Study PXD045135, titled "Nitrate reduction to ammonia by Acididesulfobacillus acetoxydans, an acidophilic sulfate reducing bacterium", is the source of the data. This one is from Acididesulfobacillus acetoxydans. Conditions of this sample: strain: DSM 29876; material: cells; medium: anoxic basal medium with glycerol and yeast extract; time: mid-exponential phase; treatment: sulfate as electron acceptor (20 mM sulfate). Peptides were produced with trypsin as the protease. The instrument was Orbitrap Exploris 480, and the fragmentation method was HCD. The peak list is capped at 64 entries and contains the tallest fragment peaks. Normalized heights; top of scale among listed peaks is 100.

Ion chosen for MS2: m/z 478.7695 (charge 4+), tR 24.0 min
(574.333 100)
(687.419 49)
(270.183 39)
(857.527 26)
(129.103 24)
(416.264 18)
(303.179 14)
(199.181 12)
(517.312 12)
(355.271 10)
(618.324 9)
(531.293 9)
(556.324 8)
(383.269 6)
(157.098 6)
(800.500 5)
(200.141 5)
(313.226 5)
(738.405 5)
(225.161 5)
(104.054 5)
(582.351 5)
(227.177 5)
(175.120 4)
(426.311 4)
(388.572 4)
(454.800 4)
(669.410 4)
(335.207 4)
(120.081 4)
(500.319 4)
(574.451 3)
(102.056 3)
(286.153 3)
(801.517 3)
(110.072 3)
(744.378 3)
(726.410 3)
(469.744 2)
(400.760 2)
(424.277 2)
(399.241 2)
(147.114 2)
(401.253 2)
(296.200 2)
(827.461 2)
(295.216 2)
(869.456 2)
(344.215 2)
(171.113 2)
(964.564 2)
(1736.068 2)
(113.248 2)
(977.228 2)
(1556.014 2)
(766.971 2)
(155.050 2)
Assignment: AKIIPFKHLDMSDLQR [near certain]
Theoretical neutral mass: 1911.0400 Da; Intensity explained: 23%; Bonds covered: 9 of 15; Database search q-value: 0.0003; Protein: 8-amino-7-oxononanoate synthase (DEACI_1361, A0A8S0W2I6); Taxon: Acididesulfobacillus acetoxydans; Precursor neutral mass: 1911.049 Da
Interpreted peaks: 104.05 imm. M; 110.07 imm. H; 120.08 imm. F; 175.12 y1; 200.14 b2; 286.15 y2-NH3; 295.22 b3-H2O; 296.20 b3-NH3; 303.18 y2; 313.23 b3; 355.27 int(KII); 388.57 b10³⁺; 399.24 y3-NH3; 416.26 y3; 426.31 b4; 531.29 y4; 582.35 b10²⁺; 618.32 y5
Likely interfering peptide: VGLIGTLGAR/2 at m/z 478.80, with 157.10 b2; 270.18 b3; 383.27 b4; 517.31 y5; 574.33 y6; 687.42 y7; 800.50 y8; 857.53 y9